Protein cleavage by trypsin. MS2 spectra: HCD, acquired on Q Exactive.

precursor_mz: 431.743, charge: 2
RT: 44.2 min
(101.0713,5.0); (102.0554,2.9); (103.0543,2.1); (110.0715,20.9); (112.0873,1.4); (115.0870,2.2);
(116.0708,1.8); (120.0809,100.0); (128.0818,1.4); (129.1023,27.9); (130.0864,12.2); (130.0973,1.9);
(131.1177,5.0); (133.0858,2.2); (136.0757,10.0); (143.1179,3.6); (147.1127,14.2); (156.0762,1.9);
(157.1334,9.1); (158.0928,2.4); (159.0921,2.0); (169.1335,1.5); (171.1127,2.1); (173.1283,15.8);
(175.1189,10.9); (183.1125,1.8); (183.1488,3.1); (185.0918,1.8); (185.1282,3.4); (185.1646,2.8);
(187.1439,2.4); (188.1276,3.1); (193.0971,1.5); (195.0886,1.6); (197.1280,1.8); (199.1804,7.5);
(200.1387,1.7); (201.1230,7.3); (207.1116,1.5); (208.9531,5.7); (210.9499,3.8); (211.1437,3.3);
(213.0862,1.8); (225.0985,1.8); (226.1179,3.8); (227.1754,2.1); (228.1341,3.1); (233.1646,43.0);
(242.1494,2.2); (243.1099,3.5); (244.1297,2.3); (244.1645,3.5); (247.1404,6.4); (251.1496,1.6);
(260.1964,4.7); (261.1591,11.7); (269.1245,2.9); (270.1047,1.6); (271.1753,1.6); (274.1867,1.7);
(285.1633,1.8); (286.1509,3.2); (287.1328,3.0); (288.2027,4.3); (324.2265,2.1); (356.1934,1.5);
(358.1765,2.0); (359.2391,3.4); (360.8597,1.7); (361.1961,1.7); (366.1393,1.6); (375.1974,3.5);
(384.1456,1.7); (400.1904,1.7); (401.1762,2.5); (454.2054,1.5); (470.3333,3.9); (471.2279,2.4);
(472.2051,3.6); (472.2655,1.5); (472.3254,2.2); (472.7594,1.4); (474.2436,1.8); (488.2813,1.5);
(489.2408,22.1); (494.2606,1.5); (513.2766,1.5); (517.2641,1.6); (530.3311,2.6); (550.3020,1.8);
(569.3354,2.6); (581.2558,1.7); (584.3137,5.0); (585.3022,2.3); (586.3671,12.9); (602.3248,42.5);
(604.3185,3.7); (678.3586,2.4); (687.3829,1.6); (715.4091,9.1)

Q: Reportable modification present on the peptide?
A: None.

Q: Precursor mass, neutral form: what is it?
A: Computed: 861.471 Da. Method: (m/z − 1.00728) × 2.

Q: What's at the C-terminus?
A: Lysine (K).

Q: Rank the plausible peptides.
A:
1. FLNLNNK (almost certain)

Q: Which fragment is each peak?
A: 147.11 = y1, 715.41 = y6, 261.16 = b2, 375.20 = b3, 488.28 = b4, 602.32 = b5, 129.10 = y1-H2O, 130.09 = y1-NH3, 244.13 = y2-NH3, 358.18 = b3-NH3, 584.31 = b5-H2O, 585.30 = b5-NH3, 233.16 = a2, 200.14 = internal-LN-CO, 228.13 = internal-LN, 120.08 = Imm-F

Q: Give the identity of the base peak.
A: The peak at m/z 120.0809 is assigned to Imm-F, which represents the immonium ion of phenylalanine.

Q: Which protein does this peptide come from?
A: Cullin 3, isoform F (Cul3, Q8IP45), residues 538 to 544; the same sequence is also encoded elsewhere (other genes: 1).